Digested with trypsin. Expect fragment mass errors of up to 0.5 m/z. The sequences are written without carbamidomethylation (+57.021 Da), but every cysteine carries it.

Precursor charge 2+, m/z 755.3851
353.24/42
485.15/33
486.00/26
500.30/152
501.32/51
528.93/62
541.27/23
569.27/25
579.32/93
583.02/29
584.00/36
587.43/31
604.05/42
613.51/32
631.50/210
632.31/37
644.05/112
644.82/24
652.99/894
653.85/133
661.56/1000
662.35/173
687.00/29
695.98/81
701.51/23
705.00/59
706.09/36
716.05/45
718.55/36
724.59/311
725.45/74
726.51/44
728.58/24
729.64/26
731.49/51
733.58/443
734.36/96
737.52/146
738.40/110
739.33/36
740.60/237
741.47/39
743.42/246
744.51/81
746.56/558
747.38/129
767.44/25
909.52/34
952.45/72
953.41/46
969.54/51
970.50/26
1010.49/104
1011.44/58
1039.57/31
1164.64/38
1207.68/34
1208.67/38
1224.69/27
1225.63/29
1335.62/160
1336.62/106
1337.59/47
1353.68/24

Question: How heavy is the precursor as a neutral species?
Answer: 1508.756 Da, i.e. (m/z − 1.00728) × 2.

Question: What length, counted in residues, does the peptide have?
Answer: It contains 14 residues.

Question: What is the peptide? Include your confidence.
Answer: TSPPASPESRPVER, 99%

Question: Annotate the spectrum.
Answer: y4 500.30, y4 13C 501.32, y9²⁺ 528.93, b6 541.27, y12²⁺ 661.56, y13-H2O²⁺ 695.98, y13²⁺ 705.00, y6 743.42, y6 13C 744.51, parent-H2O²⁺ 746.56, b8 767.44, y8-NH3 952.45, y8-NH3 13C 953.41, y8 969.54, y8 13C 970.50, b10 1010.49, b10 13C 1011.44, y9-NH3 1039.57, y11-NH3 1207.68, y11 1224.69, b13 1335.62, b13 13C 1336.62